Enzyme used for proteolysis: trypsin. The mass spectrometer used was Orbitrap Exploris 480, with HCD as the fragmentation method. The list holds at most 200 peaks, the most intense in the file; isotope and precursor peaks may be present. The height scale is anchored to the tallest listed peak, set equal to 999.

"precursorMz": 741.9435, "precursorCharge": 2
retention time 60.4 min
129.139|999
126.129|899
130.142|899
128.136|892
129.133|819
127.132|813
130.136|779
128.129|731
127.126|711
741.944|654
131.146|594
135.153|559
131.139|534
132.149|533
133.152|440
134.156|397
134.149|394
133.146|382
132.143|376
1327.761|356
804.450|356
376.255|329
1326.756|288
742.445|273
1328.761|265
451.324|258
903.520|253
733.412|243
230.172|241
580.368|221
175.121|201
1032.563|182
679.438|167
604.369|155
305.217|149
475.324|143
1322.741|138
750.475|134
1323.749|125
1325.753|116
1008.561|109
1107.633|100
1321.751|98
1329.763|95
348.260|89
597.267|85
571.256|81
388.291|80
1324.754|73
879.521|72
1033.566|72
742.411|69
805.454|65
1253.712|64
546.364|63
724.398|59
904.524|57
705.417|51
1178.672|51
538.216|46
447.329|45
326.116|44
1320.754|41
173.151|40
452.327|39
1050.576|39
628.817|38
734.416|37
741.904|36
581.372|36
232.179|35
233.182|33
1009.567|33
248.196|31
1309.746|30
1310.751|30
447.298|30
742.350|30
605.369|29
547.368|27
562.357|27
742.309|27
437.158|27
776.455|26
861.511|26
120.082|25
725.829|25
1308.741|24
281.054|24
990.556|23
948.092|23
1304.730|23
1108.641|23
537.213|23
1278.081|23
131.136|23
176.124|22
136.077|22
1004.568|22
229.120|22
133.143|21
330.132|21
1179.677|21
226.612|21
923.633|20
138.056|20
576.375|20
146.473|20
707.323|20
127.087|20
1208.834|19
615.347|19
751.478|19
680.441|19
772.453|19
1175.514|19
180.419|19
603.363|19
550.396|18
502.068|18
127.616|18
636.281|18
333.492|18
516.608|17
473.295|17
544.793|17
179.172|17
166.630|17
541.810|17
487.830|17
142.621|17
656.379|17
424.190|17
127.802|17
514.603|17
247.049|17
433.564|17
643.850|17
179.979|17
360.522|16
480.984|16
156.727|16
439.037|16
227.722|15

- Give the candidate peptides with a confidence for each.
  (tmtpro)-AVEEAVEK(tmtpro) (0.99)

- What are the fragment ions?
  129.14 -> reporter ion | 126.13 -> reporter ion | 130.14 -> reporter ion | 128.14 -> reporter ion | 129.13 -> reporter ion | 127.13 -> reporter ion | 130.14 -> reporter ion | 128.13 -> reporter ion | 127.13 -> reporter ion | 741.94 -> precursor 2+ | 131.15 -> reporter ion | 135.15 -> reporter ion | 131.14 -> reporter ion | 132.15 -> reporter ion | 133.15 -> reporter ion | 134.16 -> reporter ion | 134.15 -> reporter ion | 133.15 -> reporter ion | 132.14 -> reporter ion | 804.45 -> b5 | 376.26 -> b1 | 451.32 -> y1 | 903.52 -> b6 | 733.41 -> b4 | 580.37 -> y2 | 1032.56 -> b7 | 679.44 -> y3 | 604.37 -> b3 | 305.22 -> intact tag | 475.32 -> b2 | 750.48 -> y4 | 1008.56 -> y6 | 1107.63 -> y7 | 348.26 -> a1 | 879.52 -> y5 | 1033.57 -> b7 13C | 805.45 -> b5 13C | 904.52 -> b6 13C | 705.42 -> a4 | 447.33 -> a2 | 452.33 -> y1 13C | 734.42 -> b4 13C | 581.37 -> y2 13C | 1009.57 -> y6 13C | 605.37 -> b3 13C | 562.36 -> y2-H2O | 776.46 -> a5 | 861.51 -> y5-H2O | 990.56 -> y6-H2O | 1108.64 -> y7 13C | 131.14 -> reporter ion | 1004.57 -> a7 | 229.12 -> int VE | 133.14 -> reporter ion | 330.13 -> int EEA | 576.38 -> a3 | 751.48 -> y4 13C | 680.44 -> y3 13C

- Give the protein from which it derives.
  Conserved oligomeric Golgi complex subunit 8 (Cog8, Q9JJA2), residues 388 to 395.

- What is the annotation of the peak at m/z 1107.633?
  The annotation at m/z 1107.633 is y7, which stands for the last 7 residues (VEEAVEK), charge 1+.

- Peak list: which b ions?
  b1, b2, b3, b4, b5, b6 and b7.

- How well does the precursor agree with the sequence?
  Error +9.3 ppm vs. calculated m/z 741.9366.